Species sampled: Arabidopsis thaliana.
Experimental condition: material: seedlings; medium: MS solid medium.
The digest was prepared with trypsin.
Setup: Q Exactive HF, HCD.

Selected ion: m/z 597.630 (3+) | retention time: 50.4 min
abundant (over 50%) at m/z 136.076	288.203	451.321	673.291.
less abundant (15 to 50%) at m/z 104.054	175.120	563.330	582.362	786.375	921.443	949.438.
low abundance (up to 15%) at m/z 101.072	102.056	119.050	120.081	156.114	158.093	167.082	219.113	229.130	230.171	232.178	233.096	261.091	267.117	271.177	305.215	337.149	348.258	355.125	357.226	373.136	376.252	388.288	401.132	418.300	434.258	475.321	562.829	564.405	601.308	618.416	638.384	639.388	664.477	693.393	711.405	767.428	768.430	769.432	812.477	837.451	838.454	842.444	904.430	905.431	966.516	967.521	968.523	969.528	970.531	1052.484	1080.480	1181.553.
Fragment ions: y_1 +K[TMTpro] (451.321), y_2 +M (582.362), y_3 +E (711.405), y_4 +M (842.444), b_6 (673.291), b_6²⁺ (337.149), b_7 +L (786.375), b_8 +Y (949.438), b_9 +M (1080.480), y_3-H2O (693.393), a_8 (921.443), a_9 (1052.484), internal-ME-CO (233.096), internal-ME (261.091), imm E (102.056), imm M (104.054), imm Y (136.076), intact tag (305.215)
Proposed peptides:
1. TREGNDLYMEMK[TMTpro]: 0.99
PTMs: a TMTpro tag on K12; Chemical formula: C69[13C]7H124N18[15N]2O25S2; Theoretical neutral mass: 1789.8663 Da; Explained intensity: 48%; Bond coverage: 6 of 11; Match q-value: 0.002; Protein match: ATP synthase subunit beta, chloroplastic (atpB, P19366); Species: Arabidopsis thaliana; Observed mass: 1789.868 Da